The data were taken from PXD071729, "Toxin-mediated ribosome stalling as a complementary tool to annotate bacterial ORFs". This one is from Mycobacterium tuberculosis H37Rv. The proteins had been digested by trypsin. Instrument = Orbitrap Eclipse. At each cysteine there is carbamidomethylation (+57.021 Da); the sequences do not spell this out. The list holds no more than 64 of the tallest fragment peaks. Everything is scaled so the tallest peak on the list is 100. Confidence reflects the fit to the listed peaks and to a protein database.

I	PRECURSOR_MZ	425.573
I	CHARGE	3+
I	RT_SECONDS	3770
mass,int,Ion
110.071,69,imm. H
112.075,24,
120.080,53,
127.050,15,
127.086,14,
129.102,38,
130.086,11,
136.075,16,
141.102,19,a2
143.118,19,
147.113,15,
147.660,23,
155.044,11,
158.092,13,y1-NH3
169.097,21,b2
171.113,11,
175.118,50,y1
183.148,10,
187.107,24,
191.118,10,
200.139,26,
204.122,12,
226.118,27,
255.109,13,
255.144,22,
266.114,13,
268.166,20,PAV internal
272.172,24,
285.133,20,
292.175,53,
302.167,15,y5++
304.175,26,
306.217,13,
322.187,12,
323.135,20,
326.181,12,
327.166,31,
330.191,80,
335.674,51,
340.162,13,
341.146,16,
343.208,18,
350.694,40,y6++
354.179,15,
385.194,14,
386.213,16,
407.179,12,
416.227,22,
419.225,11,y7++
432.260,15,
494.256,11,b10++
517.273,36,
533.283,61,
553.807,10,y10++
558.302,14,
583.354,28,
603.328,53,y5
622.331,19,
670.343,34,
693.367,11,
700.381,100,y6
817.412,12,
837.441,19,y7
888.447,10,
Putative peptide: APAVVHPPSMLR
Confidence: 99%
Modified residues: none; Theoretical neutral mass: 1273.6965 Da; Explained intensity: 29%; Cleavages seen: 6 of 11; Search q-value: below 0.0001; Protein match: Uncharacterized protein Rv1480 (Rv1480, P9WLX5); Location: 6-17